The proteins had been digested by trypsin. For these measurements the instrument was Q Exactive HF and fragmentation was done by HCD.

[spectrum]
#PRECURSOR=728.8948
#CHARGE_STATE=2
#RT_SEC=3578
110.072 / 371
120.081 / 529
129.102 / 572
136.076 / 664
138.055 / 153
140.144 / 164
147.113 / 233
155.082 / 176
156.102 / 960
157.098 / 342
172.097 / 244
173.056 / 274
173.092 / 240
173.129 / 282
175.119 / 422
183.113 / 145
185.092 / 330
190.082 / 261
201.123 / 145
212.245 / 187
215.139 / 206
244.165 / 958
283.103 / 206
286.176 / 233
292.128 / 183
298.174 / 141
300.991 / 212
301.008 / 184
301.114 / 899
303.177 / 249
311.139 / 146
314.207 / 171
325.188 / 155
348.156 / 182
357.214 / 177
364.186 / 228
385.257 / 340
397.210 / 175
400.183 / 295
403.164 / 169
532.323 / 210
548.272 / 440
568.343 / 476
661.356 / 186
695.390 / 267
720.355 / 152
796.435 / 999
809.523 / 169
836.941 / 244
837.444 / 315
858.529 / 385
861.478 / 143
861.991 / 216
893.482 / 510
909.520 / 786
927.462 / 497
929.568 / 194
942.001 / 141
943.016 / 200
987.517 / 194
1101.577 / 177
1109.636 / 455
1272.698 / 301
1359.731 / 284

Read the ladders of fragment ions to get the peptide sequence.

The uncharged mass of the precursor at m/z 728.8948 (2+) is 1455.775 Da.

From the C-terminus, the y series, with water plus one proton (19.018) as its origin:
y1 175.119: +156.101 = R
y3 385.257: +210.138 = a gap that may be L/I + P (this step gives no order)
y4 532.323: +147.066 = F
y5 695.390: +163.067 = Y
y6 796.435: +101.045 = T
y7 909.520: +113.085 = L/I
y? 1109.636: +200.116 = a gap that may be L/I + S, or T + V (this step gives no order)
y? 1272.698: +163.062 = Y
y? 1359.731: +87.033 = S
What remains between the final y ion and the whole peptide (MH+)? 97.05 = P

b ladder, read from the N-terminal end, beginning with a proton (1.007):
b2 185.092: +184.085 = a gap that may be P + S (this step gives no order)
b3 348.156: +163.064 = Y
b? 548.272: +200.116 = a gap that may be L/I + S, or T + V (this step gives no order)
b? 661.356: +113.084 = L/I

That gives PSY{200.116}LTYF{210.138}R; these steps do not settle the rest. Any L could be I.

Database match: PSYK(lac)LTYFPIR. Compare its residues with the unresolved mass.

200.116 Da is K(lac), whose residues add up to 200.116.
210.138 Da is PI, whose residues add up to 210.137.
The peptide's calculated mass is 1455.776 Da.

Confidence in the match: 0.90
Fragment annotation:
Imm-F	120.081
Imm-Y	136.076
a2	157.098
y1	175.119
b2	185.092
b3	348.156
y3	385.257
y4	532.323
b4	548.272
b5	661.356
y5	695.390
y6	796.435
y7	909.520
y8	1109.636
y9	1272.698
y10	1359.731